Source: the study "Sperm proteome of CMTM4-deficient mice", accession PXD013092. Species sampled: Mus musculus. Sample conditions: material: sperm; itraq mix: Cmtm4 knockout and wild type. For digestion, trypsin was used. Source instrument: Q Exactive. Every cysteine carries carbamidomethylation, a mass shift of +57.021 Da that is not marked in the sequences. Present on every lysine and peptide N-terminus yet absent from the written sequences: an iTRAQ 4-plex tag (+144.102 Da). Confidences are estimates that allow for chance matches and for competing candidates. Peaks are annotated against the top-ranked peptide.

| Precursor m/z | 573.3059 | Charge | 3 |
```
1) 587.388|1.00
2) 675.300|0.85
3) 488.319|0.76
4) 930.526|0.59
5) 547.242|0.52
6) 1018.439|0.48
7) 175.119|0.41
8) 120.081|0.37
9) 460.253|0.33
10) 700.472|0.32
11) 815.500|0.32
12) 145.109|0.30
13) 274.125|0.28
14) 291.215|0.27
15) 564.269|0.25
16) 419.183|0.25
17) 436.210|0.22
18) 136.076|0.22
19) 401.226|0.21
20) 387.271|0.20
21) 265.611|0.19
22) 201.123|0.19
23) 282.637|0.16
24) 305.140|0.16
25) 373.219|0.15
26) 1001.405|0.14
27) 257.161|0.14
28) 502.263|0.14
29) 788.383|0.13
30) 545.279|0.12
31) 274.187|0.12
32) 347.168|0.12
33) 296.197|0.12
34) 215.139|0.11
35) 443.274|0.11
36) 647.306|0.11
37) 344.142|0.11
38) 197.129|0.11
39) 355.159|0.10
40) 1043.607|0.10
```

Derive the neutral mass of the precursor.
M = (m/z − 1.00728) × 3 = 1716.896 Da.

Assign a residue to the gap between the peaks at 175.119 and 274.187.
The gap amounts to 99.068; the matching residue is valine (V) at residue mass 99.068.

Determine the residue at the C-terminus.
Arginine, i.e. R.

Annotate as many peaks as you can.
145.109 (cleaved tag); 175.119 (y1); 197.129 (internal TL-H2O); 201.123 (internal VT); 215.139 (internal TL); 257.161 (y2-NH3); 274.187 (y2); 305.140 (b1); 387.271 (y3); 419.183 (b2); 488.319 (y4); 547.242 (b3); 587.388 (y5); 647.306 (a4); 675.300 (b4); 700.472 (y6); 788.383 (b5); 815.500 (y7); 930.526 (y8); 1001.405 (b7-NH3); 1018.439 (b7); 1043.607 (y9)

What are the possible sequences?
* CNQQIDDIVTLVR	confident